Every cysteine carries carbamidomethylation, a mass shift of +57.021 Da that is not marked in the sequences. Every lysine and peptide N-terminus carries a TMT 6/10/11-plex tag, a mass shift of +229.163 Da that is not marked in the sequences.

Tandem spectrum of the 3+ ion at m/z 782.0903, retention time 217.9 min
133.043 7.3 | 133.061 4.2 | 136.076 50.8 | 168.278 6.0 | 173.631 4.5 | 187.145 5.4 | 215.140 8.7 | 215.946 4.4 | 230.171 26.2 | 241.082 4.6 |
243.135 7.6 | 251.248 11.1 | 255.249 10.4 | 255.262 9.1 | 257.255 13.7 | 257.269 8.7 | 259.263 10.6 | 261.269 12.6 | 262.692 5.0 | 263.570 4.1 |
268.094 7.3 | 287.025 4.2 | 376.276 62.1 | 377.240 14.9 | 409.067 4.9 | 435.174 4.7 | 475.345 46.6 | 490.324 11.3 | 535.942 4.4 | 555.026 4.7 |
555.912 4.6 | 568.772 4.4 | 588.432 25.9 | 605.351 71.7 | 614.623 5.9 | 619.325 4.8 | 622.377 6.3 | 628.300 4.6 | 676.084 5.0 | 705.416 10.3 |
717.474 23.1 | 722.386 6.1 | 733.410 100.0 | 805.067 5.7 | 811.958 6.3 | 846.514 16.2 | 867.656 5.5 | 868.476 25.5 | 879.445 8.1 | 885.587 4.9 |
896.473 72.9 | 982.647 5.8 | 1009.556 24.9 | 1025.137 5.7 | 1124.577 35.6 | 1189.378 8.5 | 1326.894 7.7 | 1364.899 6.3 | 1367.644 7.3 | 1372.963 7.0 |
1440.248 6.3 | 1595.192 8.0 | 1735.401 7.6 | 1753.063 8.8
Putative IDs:
#1 FLDQYLDCTLEELVK 0.99
PTMs: only the fixed ones
Elemental formula: C101[13C]8H172N20[15N]2O32S
Calculated mass: 2343.2438 Da
Matched intensity: 71%
Bonds covered: 12 of 14
From protein: Uncharacterized protein (MGAL_10B032993, A0A8B6FF49)
Organism: Mytilus galloprovincialis
Peak labels:
- y1, 376.276
- y2, 475.345
- y3, 588.432
- y4, 717.474
- y5, 846.514
- b1, 377.240
- b2, 490.324
- b3, 605.351
- b4, 733.410
- b5, 896.473
- b6, 1009.556
- b7, 1124.577
- b5-NH3, 879.445
- b9-H2O, 1367.644
- a4, 705.416
- a5, 868.476
- internal TL-CO, 187.145
- internal TL, 215.140
- internal LE, 243.135
- Imm-C(cam), 133.043
- Imm-Y, 136.076
- intact tag, 230.171

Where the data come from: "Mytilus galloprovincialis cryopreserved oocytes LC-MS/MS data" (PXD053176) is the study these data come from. This sample is of Mytilus galloprovincialis origin. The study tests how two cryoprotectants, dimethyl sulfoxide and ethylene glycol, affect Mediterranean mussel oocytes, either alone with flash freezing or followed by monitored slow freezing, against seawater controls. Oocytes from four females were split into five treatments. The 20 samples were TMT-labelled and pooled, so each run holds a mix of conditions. Experimental condition: material: oocytes; multiplexed conditions: seawater control, DMSO 1.5 M, ethylene glycol 1.5 M, each cryoprotectant with flash freezing or monitored slow freezing; fraction: 5. Digestion enzyme: trypsin. The instrument in this experiment was LTQ Orbitrap Elite.